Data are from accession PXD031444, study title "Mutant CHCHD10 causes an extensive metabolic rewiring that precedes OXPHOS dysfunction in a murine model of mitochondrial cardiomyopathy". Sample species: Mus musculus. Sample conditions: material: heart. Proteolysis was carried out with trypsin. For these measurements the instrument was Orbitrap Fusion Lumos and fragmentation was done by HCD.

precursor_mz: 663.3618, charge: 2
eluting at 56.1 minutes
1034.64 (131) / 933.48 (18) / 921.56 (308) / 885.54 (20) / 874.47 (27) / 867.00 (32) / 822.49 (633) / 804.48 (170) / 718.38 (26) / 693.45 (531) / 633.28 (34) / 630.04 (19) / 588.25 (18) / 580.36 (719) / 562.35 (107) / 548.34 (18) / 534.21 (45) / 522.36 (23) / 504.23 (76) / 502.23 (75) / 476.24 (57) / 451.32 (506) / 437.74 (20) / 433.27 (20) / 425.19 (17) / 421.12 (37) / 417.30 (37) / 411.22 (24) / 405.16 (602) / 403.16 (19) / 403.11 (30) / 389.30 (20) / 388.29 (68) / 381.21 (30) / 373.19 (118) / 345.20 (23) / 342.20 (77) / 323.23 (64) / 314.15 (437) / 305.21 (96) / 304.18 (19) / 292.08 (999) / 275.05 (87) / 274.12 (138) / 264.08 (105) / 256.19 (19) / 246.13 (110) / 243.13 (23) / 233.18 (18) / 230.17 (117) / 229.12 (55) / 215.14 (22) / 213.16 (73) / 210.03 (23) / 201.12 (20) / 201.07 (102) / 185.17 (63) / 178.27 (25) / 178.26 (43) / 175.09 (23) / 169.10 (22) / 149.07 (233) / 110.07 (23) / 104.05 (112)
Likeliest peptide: MC(+57.02)LVEIEK(+304.21) (99%)
Mods: carbamidomethylation on C2 and a TMTpro tag on K8; Formula: C51[13C]7H101N11[15N]2O17S2; Calculated monoisotopic mass: 1324.7055 Da; Organism: Mus musculus; Measured neutral mass: 1324.709 Da
Peaks accounted for:
- immonium M, 104.05
- int LV-CO, 185.17
- int VE-CO, 201.12
- int LV, 213.16
- int EI-CO, 215.14
- int VE, 229.12
- int EI, 243.13
- int C(+57.02)L-CO, 246.13
- a2, 264.08
- int C(+57.02)L, 274.12
- b2, 292.08
- tag ion, 305.21
- int LVE, 342.20
- int C(+57.02)LV, 373.19
- b3, 405.16
- y1, 451.32
- a4, 476.24
- int C(+57.02)LVE, 502.23
- b4, 504.23
- y2-H2O, 562.35
- y2, 580.36
- b5, 633.28
- y3, 693.45
- y4-H2O, 804.48
- y4, 822.49
- y5, 921.56
- y6, 1034.64